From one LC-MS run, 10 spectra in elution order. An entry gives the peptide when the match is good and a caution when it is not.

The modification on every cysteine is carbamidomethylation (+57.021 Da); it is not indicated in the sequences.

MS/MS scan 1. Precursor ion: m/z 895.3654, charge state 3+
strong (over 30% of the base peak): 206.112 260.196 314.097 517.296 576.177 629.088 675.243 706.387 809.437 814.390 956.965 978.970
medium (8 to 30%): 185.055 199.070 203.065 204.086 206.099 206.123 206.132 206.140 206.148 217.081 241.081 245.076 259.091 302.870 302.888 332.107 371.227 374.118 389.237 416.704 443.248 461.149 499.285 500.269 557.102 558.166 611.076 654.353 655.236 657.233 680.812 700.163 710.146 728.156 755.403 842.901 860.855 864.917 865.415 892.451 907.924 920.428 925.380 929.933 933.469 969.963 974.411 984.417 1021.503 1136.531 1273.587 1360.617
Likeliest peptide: DSEEDVVETPAVSHDEHTHQEIK plus an iron(III) ion in place of three protons (+52.911 Da), site not determined
Confidence in the match: probable, 90%
Fragment annotation: b3-H2O at 314.10 | b5 at 629.09 | y14++ at 814.39 | y17++ at 978.97 | y4 at 517.30 | y2 at 260.20 | y11 at 1360.62 | b5-H2O at 611.08 | y5 at 654.35 | b3 at 332.11 | b2 at 203.07 | y9 at 1136.53 | internal SE at 217.08 | b4 at 461.15 | b6 at 728.16 | b2-H2O at 185.06 | a6 at 700.16 | internal EE at 259.09 | internal DE at 245.08 | y4-NH3 at 500.27 | y15++ isotope at 865.42 | y10 at 1273.59 | y16-H2O++ at 920.43 | y11++ at 680.81 | y6 at 755.40 | y17-H2O++ at 969.96 | y4-H2O at 499.29 | internal SE-H2O at 199.07 | b6-H2O at 710.15 | y3-H2O at 371.23 | y15++ at 864.92 | y8 at 1021.50 | y3 at 389.24 | internal EE-H2O at 241.08

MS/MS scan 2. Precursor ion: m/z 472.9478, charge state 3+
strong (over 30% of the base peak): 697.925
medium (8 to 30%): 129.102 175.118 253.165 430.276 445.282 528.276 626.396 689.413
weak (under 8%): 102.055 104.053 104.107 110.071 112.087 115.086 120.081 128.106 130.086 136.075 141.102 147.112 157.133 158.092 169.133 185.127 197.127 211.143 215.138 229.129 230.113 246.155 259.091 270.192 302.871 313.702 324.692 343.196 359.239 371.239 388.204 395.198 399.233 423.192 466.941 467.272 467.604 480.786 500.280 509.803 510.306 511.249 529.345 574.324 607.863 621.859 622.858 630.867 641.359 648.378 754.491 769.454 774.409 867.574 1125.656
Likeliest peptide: unassigned

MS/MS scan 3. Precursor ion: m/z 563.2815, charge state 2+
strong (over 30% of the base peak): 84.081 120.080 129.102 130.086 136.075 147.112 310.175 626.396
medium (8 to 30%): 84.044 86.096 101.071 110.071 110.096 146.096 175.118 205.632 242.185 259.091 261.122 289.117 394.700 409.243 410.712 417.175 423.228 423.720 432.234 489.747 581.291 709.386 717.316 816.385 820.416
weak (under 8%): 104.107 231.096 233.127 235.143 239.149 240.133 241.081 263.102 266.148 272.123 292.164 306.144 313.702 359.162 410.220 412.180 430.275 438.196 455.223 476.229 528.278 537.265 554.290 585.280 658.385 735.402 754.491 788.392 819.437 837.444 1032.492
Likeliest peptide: [Delta:H(2)C(2)]-FDQKGDVYK
Confidence in the match: possible, 50%
Fragment annotation: y1-H2O at 129.10 | Imm-K-NH3 at 84.08 | Imm-Y at 136.08 | y1 at 147.11 | y1-NH3 at 130.09 | Imm-F at 120.08 | y2 at 310.18 | b2 at 289.12 | a2 at 261.12 | b6 at 717.32 | y5 at 581.29 | y3 at 409.24 | b7 at 816.39 | a1 at 146.10 | Imm-Q at 101.07 | y7-NH3++ at 410.71 | b3 at 417.18 | Imm-Q-NH3 at 84.04 | y7-NH3 at 820.42 | y6 at 709.39 | a7 at 788.39 | y7-H2O++ at 410.22 | y2-H2O at 292.16 | internal GDV at 272.12 | b6++ at 359.16 | y7 at 837.44 | y7-H2O at 819.44

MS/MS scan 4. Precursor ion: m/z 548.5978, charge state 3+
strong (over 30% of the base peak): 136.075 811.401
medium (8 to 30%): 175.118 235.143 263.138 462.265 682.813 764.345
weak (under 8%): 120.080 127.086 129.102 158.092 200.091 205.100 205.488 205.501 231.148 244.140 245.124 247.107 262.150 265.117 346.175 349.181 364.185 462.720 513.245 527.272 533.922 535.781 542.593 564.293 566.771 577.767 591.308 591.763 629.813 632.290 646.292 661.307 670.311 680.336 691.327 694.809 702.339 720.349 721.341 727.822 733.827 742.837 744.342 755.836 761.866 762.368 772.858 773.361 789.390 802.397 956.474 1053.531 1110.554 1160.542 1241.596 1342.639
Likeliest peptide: not identified

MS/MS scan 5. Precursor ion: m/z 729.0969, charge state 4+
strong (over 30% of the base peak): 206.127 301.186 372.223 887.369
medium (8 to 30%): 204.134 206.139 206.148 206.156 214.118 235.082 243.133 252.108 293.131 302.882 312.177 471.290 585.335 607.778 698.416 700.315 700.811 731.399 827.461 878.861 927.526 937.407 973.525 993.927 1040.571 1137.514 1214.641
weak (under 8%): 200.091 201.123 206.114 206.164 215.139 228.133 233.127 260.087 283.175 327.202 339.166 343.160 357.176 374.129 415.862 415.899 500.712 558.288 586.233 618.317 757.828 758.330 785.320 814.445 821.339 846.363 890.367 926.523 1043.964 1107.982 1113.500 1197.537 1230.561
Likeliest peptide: NHKEEM[Oxidation]SQLTGQN[Deamidated]SGDVNVEINVAPGK at M+1
Confidence in the match: likely, 75%
Competing matches: NHKEEM[Oxidation]SQLTGQ[Deamidated]NSGDVNVEINVAPGK at M+1, unlikely, 15%
Fragment annotation (best match): y3 at 301.19 | y4 at 372.22 | b16++ at 887.37 | y7 at 698.42 | y8 at 827.46 | y2 at 204.13 | y10 at 1040.57 | y6 at 585.34 | y5 at 471.29 | b2 at 252.11 | b16-NH3++ at 878.86 | b12++ isotope at 700.81 | internal EI at 243.13 | internal VN at 214.12 | b10++ at 607.78 | b18++ at 993.93 | y9 isotope at 927.53 | b2-NH3 at 235.08 | b12++ at 700.32 | b13++ isotope at 758.33 | internal N[Deamidated]SG at 260.09 | b9 at 1113.50 | b6 at 785.32 | b13++ at 757.83 | internal IN at 228.13 | internal EIN at 357.18 | b8++ at 500.71 | internal EIN-H2O at 339.17 | internal LT at 215.14 | y3-H2O at 283.18 | y9 at 926.52 | b15-NH3++ at 821.34 | b20++ at 1107.98 | internal INV at 327.20 | internal NVE at 343.16

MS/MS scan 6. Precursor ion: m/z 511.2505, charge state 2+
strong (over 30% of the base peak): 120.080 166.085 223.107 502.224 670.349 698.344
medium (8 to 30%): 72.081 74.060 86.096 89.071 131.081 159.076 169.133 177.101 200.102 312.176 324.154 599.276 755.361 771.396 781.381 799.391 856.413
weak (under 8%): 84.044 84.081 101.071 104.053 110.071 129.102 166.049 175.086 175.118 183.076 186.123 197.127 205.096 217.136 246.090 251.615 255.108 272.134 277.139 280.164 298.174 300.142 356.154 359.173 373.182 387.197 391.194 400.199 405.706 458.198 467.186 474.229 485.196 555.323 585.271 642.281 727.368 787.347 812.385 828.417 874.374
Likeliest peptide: DRTEPVTGF
Confidence in the match: confident, 99%
Fragment annotation: y1 at 166.09 | Imm-F at 120.08 | y2 at 223.11 | a6 at 670.35 | b4 at 502.22 | b6 at 698.34 | internal TG at 159.08 | Imm-T at 74.06 | Imm-V at 72.08 | b5 at 599.28 | b7 at 799.39 | a7 at 771.40 | b8 at 856.41 | internal PV-CO at 169.13 | y3 at 324.15 | internal TG-CO at 131.08 | b7-H2O at 781.38 | a8 at 828.42 | a4 at 474.23 | b5++ at 300.14 | internal PV at 197.13 | b2-NH3 at 255.11 | Imm-E-H2O at 84.04 | internal PVT-H2O at 280.16 | b2 at 272.13 | internal PVT at 298.17 | b7++ at 400.20 | b3 at 373.18 | y2-H2O at 205.10 | b4-NH3 at 485.20 | b7-H2O++ at 391.19 | b4++ at 251.62 | internal RTE at 387.20 | b3-NH3 at 356.15

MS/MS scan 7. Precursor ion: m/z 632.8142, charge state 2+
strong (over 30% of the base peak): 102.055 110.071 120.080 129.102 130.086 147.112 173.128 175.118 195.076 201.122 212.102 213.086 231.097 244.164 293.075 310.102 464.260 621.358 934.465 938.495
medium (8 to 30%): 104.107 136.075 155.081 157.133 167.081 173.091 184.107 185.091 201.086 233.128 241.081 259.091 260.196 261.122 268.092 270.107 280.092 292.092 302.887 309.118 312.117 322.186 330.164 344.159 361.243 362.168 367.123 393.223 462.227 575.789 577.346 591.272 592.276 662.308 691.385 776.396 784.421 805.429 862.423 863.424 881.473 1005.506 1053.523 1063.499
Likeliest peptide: NPN[Deamidated]GPYPYTLK
Confidence in the match: confident, 99%
Fragment annotation: y5 at 621.36 | y1 at 147.11 | b2-NH3 at 195.08 | y1-H2O at 129.10 | y8 at 938.50 | y1-NH3 at 130.09 | b2 at 212.10 | b3-NH3 at 310.10 | y3 at 361.24 | Imm-Y at 136.08 | internal PN[Deamidated]G at 270.11 | internal PYT at 362.17 | b3-H2O at 309.12 | y7 at 881.47 | y2 at 260.20 | y9 at 1053.52 | y10++ at 575.79 | internal PYT-H2O at 344.16 | b4-NH3 at 367.12 | a2 at 184.11 | y6 at 784.42

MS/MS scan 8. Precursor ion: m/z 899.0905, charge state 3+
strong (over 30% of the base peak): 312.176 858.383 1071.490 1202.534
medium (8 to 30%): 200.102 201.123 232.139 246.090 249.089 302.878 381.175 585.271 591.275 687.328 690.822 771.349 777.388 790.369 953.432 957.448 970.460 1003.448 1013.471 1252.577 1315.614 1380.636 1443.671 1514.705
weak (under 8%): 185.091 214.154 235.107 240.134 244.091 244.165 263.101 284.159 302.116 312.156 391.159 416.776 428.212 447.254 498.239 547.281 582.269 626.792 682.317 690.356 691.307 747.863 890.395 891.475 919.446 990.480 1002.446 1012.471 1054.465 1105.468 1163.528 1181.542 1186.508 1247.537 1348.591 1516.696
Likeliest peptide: FDQKGDVYK[Succinyl]AQIMNVSWSADHR
Confidence in the match: probable, 90%
Fragment annotation: y2 at 312.18 | y7 at 858.38 | y10 at 1202.53 | y9 at 1071.49 | y6 at 771.35 | y5 at 585.27 | y8 at 957.45 | b8 at 953.43 | b7 at 790.37 | y11 at 1315.61 | b9++ at 591.28 | y13 at 1514.71 | b11 at 1380.64 | internal MN at 246.09 | internal AQ at 200.10 | b10 at 1252.58 | y12 at 1443.67 | b11++ at 690.82 | b9 at 1181.54 | b3 at 391.16 | internal DQ at 244.09 | y9-NH3 at 1054.47 | a2 at 235.11 | y4 at 498.24 | b9-H2O++ at 582.27 | b15++ at 919.45 | b10++ at 626.79 | b9-H2O at 1163.53 | internal K[Succinyl]AQ at 428.21 | b2 at 263.10 | b6 at 691.31

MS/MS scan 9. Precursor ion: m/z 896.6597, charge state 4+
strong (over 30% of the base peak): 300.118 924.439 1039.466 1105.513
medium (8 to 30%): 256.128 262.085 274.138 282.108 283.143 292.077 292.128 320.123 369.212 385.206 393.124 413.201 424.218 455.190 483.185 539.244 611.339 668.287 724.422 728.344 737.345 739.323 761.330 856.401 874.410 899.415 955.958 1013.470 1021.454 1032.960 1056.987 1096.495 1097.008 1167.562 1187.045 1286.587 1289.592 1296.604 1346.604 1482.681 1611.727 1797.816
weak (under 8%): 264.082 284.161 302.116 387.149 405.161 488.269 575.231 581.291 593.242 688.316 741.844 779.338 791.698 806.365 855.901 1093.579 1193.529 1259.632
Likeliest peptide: SVSLTCMIN[Deamidated]GFYPSDISVEWEKN[Deamidated]GKAEDNYK
Confidence in the match: probable, 85%
Fragment annotation: y19++ at 1105.51 | y8 at 924.44 | y9 at 1039.47 | internal PSD at 300.12 | y3 at 424.22 | y19-NH3++ at 1097.01 | y19+++ at 737.35 | b3-H2O at 256.13 | y18++ at 1056.99 | y15++ at 899.42 | internal N[Deamidated]GF at 320.12 | y10 at 1167.56 | b3 at 274.14 | internal TCM at 393.12 | y20++ at 1187.05 | y23++ at 1346.60 | internal TC at 262.09 | y6 at 739.32 | y17++ at 1013.47 | y16++ at 955.96 | y12 at 1482.68 | internal CM at 292.08 | y11 at 1296.60 | internal PSDI at 413.20 | b4-H2O at 369.21 | y4 at 539.24 | b7-H2O at 761.33 | y13 at 1611.73 | b8-H2O at 874.41 | internal PSD-H2O at 282.11 | y14++ isotope at 856.40 | y5 at 668.29 | y9-H2O at 1021.45 | y15 at 1797.82 | internal N[Deamidated]GFY at 483.19 | internal CM-CO at 264.08 | y12++ at 741.84 | b7 at 779.34 | internal CMI at 405.16 | b5 at 488.27 | b11-H2O at 1193.53 | y13++ at 806.37 | y14++ at 855.90 | y20+++ at 791.70

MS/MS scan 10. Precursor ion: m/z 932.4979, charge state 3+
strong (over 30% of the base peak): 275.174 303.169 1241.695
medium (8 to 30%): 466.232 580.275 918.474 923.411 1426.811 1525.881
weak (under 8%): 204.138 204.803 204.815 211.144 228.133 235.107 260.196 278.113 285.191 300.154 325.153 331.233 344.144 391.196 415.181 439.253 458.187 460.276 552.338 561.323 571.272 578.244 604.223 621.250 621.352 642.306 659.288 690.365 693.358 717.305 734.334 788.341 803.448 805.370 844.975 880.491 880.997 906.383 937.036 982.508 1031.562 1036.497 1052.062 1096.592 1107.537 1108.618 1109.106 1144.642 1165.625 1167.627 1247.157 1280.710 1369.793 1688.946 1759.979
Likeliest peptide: [Delta:H(2)C(2)]-LYYNLDDIAYVGKPLIDIETEALK
Confidence in the match: probable, 85%
Fragment annotation: a2 at 275.17 | y11 at 1241.70 | b2 at 303.17 | y13 at 1426.81 | b7 at 923.41 | b4 at 580.28 | y14 at 1525.88 | y8 at 918.47 | b3 at 466.23 | y22++ at 1247.16 | y7 at 803.45 | internal YN at 278.11 | internal DDIA at 415.18 | b5 at 693.36 | y16 at 1759.98 | internal LDD at 344.14 | y15 at 1688.95 | y5 at 561.32 | internal PLID at 439.25 | internal NLDD at 458.19 | y3 at 331.23 | y9 at 1031.56 | y21++ at 1165.63 | y6 at 690.37 | y19++ at 1052.06 | y16++ isotope at 881.00 | y2 at 260.20 | y12 at 1369.79 | internal VGK at 285.19 | b8 at 1036.50 | internal NL at 228.13 | internal PL at 211.14 | y11++ at 621.35 | internal AY at 235.11 | y16++ at 880.49 | y4 at 460.28 | internal YNL at 391.20 | b9 at 1107.54 | y17++ at 937.04 | internal DIA at 300.15 | internal PLIDI at 552.34 | b7-NH3 at 906.38 | y15++ at 844.98 | y10 at 1144.64

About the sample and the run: The biological source of the sample is Mus musculus. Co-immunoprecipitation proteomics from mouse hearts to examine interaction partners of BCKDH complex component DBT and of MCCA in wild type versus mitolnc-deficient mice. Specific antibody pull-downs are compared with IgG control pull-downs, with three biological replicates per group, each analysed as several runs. Sample conditions: genotype: wild type; treatment: anti-DBT antibody pull-down. Cleavage enzyme: trypsin. Instrument: Q Exactive; fragmentation: HCD.